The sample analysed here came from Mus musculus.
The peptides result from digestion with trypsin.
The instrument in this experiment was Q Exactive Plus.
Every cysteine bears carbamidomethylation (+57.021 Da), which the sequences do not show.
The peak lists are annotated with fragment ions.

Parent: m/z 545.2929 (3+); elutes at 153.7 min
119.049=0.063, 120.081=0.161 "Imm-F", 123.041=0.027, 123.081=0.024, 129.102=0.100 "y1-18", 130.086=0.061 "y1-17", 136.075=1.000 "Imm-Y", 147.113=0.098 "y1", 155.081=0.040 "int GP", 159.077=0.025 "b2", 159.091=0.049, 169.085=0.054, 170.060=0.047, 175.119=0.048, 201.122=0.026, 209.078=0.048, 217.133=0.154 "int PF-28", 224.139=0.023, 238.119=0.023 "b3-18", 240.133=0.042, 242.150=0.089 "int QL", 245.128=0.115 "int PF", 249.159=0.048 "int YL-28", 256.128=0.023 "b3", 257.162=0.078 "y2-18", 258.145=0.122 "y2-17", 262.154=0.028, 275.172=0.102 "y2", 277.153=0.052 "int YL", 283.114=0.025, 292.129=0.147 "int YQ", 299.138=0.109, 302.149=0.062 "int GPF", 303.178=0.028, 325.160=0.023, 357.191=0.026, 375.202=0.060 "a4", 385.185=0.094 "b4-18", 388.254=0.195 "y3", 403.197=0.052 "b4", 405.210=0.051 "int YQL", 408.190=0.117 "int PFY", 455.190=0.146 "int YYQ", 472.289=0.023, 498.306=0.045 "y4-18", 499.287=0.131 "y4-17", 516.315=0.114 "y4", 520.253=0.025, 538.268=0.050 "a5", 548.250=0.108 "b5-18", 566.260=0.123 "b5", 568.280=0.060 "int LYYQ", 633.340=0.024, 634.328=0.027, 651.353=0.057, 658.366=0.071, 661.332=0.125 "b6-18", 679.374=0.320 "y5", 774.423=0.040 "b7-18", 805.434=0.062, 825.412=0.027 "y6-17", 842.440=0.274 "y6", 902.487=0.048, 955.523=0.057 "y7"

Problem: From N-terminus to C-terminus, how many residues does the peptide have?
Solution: Peptide length = 13 residues.

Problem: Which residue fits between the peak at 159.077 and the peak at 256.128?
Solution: That is a gap of 97.051, so it matches proline (P) (residue mass 97.053).

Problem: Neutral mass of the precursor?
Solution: 1632.857 Da, where the mass equals 3 times (m/z − 1.00728).

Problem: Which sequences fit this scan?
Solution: TGPFYLLYYQLQK
Assignment confidence: 0.99

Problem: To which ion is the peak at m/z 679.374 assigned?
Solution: The ion observed at m/z 679.374 is y5. It represents the last 5 residues (YQLQK), charge 1+.

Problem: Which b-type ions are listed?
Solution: b2, b3, b4 and b5.